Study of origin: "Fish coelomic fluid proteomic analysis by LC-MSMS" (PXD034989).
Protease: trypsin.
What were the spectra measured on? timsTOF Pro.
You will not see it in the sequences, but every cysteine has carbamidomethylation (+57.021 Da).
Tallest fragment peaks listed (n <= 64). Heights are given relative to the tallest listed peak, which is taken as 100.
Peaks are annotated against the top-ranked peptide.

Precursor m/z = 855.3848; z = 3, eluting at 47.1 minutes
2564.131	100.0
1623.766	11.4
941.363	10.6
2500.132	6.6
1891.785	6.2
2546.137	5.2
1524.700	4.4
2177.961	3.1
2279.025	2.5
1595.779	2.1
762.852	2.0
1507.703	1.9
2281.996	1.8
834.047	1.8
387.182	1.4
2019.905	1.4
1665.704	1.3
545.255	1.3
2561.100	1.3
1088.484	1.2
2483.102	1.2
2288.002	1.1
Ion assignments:
941.363 → y7
1665.704 → y14
1891.785 → y16
2019.905 → y17
2177.961 → y19
2279.025 → y20
387.182 → b4
545.255 → b6
1524.700 → b15
762.852 → b15++
1623.766 → b16
1507.703 → b15-NH3
1595.779 → a16
834.047 → prec-CH4SO+++
2564.131 → prec
Best hit: DGITASKPEGTGWSHVPMCM[Oxidation]QMK
Match probability: 30%
Alternatives: DGITASKPEGTGWSHVPM[Oxidation]CMQMK (30%); DGITASKPEGTGWSHVPMCMQM[Oxidation]K (25%)
These differ only in where the modification sits.
Protein: Fish-egg lectin isoform X1 (fel, A0ABM3F1X3) | Location: 210-232 | Neutral mass: 2563.133 Da